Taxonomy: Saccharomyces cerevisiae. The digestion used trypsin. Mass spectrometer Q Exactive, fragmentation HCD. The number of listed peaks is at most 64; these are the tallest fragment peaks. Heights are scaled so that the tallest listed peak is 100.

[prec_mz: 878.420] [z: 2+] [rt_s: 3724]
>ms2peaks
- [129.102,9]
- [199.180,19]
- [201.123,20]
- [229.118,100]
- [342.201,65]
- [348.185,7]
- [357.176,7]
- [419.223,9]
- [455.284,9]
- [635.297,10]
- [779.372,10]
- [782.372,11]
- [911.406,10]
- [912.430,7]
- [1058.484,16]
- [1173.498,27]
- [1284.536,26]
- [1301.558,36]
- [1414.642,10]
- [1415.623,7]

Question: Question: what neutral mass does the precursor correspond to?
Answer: 1754.825 Da, where the mass equals 2 times (m/z − 1.00728).

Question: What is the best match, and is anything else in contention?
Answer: VELIQDFEFSEASNK (0.90)

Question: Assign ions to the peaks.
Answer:
- y1-H2O+, 129.102
- a2+, 201.123
- b2+, 229.118
- b3+, 342.201
- y3+, 348.185
- int IQD, 357.176
- y4+, 419.223
- b4+, 455.284
- y6+, 635.297
- y7+, 782.372
- y8+, 911.406
- y9+, 1058.484
- y10+, 1173.498
- y11-NH3+, 1284.536
- y11+, 1301.558
- y12+, 1414.642

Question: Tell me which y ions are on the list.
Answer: y3, y4, y6, y7, y8, y9, y10, y11 and y12.

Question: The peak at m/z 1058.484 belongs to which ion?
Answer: The peak at m/z 1058.484 belongs to y9+, i.e. the last 9 residues (FEFSEASNK), charge 1+.